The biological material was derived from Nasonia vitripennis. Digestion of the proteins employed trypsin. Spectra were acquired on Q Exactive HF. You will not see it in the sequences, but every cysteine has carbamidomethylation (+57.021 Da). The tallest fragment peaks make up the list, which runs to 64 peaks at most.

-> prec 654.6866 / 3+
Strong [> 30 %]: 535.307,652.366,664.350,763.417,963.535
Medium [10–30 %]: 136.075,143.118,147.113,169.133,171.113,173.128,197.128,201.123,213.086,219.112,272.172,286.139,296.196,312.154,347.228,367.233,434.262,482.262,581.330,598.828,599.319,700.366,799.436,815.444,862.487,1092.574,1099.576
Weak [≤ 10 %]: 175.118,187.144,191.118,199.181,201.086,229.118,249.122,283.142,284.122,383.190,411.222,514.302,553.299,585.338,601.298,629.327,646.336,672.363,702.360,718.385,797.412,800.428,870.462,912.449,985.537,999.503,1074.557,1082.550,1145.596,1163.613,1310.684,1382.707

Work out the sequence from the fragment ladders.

The precursor ion at m/z 654.6866 carries charge 3+, so its neutral mass is 1961.038 Da.

The y ions, taken from the C-terminus, build up from water plus a proton (19.018):
y1 147.113: +128.095 = K
y3 347.228: +200.115 = a mass that would fit L/I + S, or T + V
y4 434.262: +87.034 = S
y5 535.307: +101.045 = T
y6 664.350: +129.043 = E
y7 763.417: +99.067 = V
y8 862.487: +99.070 = V
y9 963.535: +101.048 = T
y10 1092.574: +129.039 = E
y11 1163.613: +71.039 = A
y12 1310.684: +147.071 = F
Intact peptide (MH+) less the final y ion: 651.36 = an unassigned stretch

The b series is read from the N-terminus and starts from a proton (1.007):
b2 171.113: +170.106 = a mass that would fit A + V, or G + L/I
b3 286.139: +115.026 = D
b4 383.190: +97.051 = P
b5 482.262: +99.072 = V
b6 581.330: +99.068 = V
b7 652.366: +71.036 = A
b8 799.436: +147.070 = F
b9 870.462: +71.026 = A

These steps get as far as <170.106>DPVVAFAETVVETS<200.115>K, leaving the gaps open.

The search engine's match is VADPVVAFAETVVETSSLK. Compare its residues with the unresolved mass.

170.106 Da is VA, whose residues add up to 170.106.
200.115 Da is SL, whose residues add up to 200.116.
Total: 1961.036 Da calculated, 1961.038 Da from the precursor.

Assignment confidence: 99%
Annotated peaks: 143.118: a2, 147.113: y1, 169.133: internal-PV-CO, 171.113: b2, 173.128: internal-TV-CO, 191.118: internal-AF-CO, 197.128: internal-PV, 201.086: internal-AE, 201.123: internal-TV, 213.086: internal-DP, 219.112: internal-AF, 229.118: internal-VE, 284.122: internal-ADP, 286.139: b3, 296.196: internal-PVV, 312.154: internal-DPV, 347.228: y3, 367.233: internal-PVVA, 383.190: b4, 411.222: internal-DPVV, 434.262: y4, 482.262: b5, 514.302: internal-PVVAF, 535.307: y5, 581.330: b6, 585.338: internal-PVVAFA, 646.336: y6-H2O, 652.366: b7, 664.350: y6, 763.417: y7, 799.436: b8, 862.487: y8, 870.462: b9, 963.535: y9, 1074.557: y10-H2O, 1082.550: b11-H2O, 1092.574: y10, 1145.596: y11-H2O, 1163.613: y11, 1310.684: y12